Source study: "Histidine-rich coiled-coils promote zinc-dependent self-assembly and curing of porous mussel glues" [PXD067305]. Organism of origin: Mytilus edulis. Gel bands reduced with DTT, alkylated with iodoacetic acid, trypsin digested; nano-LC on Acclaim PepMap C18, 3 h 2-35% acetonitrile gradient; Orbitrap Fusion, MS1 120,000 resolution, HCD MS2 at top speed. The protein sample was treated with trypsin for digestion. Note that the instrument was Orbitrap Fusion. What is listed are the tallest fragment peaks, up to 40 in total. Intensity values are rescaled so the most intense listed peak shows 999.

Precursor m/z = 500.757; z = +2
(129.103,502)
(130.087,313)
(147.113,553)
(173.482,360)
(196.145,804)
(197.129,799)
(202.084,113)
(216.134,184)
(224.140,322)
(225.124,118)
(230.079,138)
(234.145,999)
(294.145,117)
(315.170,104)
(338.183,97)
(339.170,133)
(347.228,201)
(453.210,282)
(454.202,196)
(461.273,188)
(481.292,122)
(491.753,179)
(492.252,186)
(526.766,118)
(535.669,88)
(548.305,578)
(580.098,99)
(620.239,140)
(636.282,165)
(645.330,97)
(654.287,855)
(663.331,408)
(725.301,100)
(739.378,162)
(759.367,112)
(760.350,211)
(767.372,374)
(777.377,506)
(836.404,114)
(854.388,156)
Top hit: not identified
Observed mass: 999.499 Da